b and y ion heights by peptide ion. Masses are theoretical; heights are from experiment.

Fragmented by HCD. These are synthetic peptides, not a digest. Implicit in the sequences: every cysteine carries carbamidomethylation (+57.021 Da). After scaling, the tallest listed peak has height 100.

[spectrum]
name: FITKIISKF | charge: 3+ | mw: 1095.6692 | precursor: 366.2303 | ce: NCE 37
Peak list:
m/z=166.09 intensity=50 assignment=y1
m/z=261.16 intensity=19 assignment=b2
m/z=294.18 intensity=90 assignment=y2
m/z=368.24 intensity=6 assignment=y6^2+
m/z=381.21 intensity=100 assignment=y3
m/z=466.30 intensity=4 assignment=b8^2+
m/z=494.30 intensity=44 assignment=y4
m/z=607.38 intensity=38 assignment=y5
m/z=735.48 intensity=10 assignment=y6
m/z=836.52 intensity=6 assignment=y7

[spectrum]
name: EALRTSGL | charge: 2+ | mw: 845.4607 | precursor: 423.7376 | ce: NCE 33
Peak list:
m/z=132.10 intensity=68 assignment=y1
m/z=189.12 intensity=41 assignment=y2
m/z=201.09 intensity=17 assignment=b2
m/z=276.16 intensity=5 assignment=y3
m/z=377.20 intensity=2 assignment=y4
m/z=470.27 intensity=6 assignment=b4
m/z=533.30 intensity=49 assignment=y5
m/z=571.32 intensity=1 assignment=b5
m/z=646.39 intensity=100 assignment=y6
m/z=658.35 intensity=6 assignment=b6
m/z=715.37 intensity=27 assignment=b7
m/z=717.43 intensity=16 assignment=y7

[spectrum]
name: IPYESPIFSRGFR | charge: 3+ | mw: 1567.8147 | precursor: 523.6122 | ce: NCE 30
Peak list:
m/z=175.12 intensity=3 assignment=y1
m/z=211.14 intensity=6 assignment=b2
m/z=490.28 intensity=11 assignment=y8^2+
m/z=533.79 intensity=32 assignment=y9^2+
m/z=598.31 intensity=63 assignment=y10^2+
m/z=679.85 intensity=100 assignment=y11^2+
m/z=728.37 intensity=63 assignment=y12^2+

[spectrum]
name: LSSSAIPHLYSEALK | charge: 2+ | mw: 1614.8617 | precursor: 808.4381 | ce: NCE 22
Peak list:
m/z=147.11 intensity=4 assignment=y1
m/z=201.12 intensity=1 assignment=b2
m/z=260.20 intensity=1 assignment=y2
m/z=331.23 intensity=2 assignment=y3
m/z=446.22 intensity=21 assignment=b5
m/z=529.29 intensity=7 assignment=y9^2+
m/z=547.31 intensity=1 assignment=y5
m/z=559.31 intensity=22 assignment=b6
m/z=585.83 intensity=3 assignment=y10^2+
m/z=621.35 intensity=1 assignment=y11^2+
m/z=664.86 intensity=3 assignment=y12^2+
m/z=678.84 intensity=2 assignment=b13^2+
m/z=708.38 intensity=10 assignment=y13^2+
m/z=710.37 intensity=4 assignment=y6
m/z=751.90 intensity=5 assignment=y14^2+
m/z=793.42 intensity=1 assignment=b8
m/z=823.46 intensity=3 assignment=y7
m/z=906.50 intensity=3 assignment=b9
m/z=960.51 intensity=3 assignment=y8
m/z=1057.57 intensity=100 assignment=y9
m/z=1069.57 intensity=1 assignment=b10
m/z=1170.65 intensity=8 assignment=y10
m/z=1241.69 intensity=3 assignment=y11
m/z=1285.64 intensity=2 assignment=b12
m/z=1356.68 intensity=2 assignment=b13
m/z=1415.75 intensity=1 assignment=y13
m/z=1469.76 intensity=4 assignment=b14

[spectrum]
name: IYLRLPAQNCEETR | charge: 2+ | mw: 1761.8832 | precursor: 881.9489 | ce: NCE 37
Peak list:
m/z=175.12 intensity=34 assignment=y1
m/z=276.17 intensity=53 assignment=y2
m/z=277.15 intensity=52 assignment=b2
m/z=390.24 intensity=5 assignment=b3
m/z=405.21 intensity=12 assignment=y3
m/z=534.25 intensity=6 assignment=y4
m/z=546.34 intensity=40 assignment=b4
m/z=552.74 intensity=8 assignment=y9^2+
m/z=659.42 intensity=10 assignment=b5
m/z=687.33 intensity=5 assignment=y11^2+
m/z=743.88 intensity=5 assignment=y12^2+
m/z=744.37 intensity=5 assignment=b12^2+
m/z=808.33 intensity=11 assignment=y6
m/z=827.51 intensity=5 assignment=b7
m/z=936.38 intensity=5 assignment=y7
m/z=955.57 intensity=9 assignment=b8
m/z=1007.42 intensity=7 assignment=y8
m/z=1069.62 intensity=9 assignment=b9
m/z=1104.47 intensity=100 assignment=y9
m/z=1217.56 intensity=34 assignment=y10
m/z=1358.69 intensity=7 assignment=b11
m/z=1487.73 intensity=14 assignment=b12